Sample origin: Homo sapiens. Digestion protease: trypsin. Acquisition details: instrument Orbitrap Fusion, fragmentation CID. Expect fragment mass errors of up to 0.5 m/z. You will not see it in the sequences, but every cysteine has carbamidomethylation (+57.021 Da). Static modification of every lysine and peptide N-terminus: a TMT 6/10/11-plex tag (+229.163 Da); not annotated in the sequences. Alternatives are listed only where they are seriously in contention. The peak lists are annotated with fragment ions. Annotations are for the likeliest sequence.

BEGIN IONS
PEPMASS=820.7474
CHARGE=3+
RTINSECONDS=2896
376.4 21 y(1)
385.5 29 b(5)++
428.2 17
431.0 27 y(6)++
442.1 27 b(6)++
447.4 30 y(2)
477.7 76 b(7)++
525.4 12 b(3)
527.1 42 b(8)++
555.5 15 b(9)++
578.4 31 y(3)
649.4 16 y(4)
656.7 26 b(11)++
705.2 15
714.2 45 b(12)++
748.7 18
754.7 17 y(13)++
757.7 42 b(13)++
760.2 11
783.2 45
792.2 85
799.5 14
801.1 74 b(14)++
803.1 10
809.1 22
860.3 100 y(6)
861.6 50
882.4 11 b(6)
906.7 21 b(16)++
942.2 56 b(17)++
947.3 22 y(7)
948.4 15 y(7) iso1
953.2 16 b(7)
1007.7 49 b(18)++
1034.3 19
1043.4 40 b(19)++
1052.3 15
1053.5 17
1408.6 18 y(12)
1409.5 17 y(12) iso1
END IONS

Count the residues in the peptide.
20 residues long.

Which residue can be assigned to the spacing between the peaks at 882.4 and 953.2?
The difference is 70.8, which corresponds to alanine (A), residue mass 71.0.

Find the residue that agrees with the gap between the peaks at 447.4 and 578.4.
The spacing of 131.0 matches methionine (M), whose residue mass is 131.0.

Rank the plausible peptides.
AHSPM[+15.9949]IAVGSDDSSPNAMAK
How sure: confident, 99%

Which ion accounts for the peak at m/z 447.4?
The peak at m/z 447.4 is y(2): the last 2 residues (AK), charge 1+.

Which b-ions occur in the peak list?
b3, b5, b6, b7, b8, b9, b11, b12, b13, b14, b16, b17, b18 and b19.

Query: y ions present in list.
y1, y2, y3, y4, y6, y7, y12 and y13.

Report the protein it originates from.
Nucleoporin SEH1 (SEH1L, Q96EE3), residues 177 to 196.